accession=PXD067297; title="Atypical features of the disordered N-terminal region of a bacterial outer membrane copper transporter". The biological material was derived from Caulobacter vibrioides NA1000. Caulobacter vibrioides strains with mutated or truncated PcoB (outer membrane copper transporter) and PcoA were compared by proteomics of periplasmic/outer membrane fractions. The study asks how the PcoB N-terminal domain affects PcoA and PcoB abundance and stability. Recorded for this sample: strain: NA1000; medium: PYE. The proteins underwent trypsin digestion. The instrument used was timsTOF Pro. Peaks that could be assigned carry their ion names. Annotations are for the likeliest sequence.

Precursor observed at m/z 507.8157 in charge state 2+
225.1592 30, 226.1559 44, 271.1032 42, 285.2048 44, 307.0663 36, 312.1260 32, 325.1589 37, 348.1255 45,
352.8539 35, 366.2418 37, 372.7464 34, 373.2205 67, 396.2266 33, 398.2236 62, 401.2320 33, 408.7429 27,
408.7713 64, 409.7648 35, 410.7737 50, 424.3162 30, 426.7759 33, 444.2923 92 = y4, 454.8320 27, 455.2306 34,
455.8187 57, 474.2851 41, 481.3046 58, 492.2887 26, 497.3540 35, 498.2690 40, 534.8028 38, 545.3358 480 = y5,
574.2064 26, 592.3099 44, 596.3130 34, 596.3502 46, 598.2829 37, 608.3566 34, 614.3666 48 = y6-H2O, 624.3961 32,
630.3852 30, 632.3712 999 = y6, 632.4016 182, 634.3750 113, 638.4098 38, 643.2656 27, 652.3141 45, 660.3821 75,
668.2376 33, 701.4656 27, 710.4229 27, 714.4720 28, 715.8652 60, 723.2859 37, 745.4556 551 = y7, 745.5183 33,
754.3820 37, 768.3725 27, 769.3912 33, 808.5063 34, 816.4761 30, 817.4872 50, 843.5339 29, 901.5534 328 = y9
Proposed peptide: LGVLSTLVGR
Posterior probability: 99%
Next best: n/a
PTMs: none; Chemical formula: C45H83N13O13; Precursor error: -6.4 ppm; Intensity explained: 50%; Cleavages seen: 5 of 9; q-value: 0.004; Protein match: Serine palmitoyltransferase (spt, A0A0H3C7E9); Observed mass: 1013.617 Da; Termini: one end was not made by the enzyme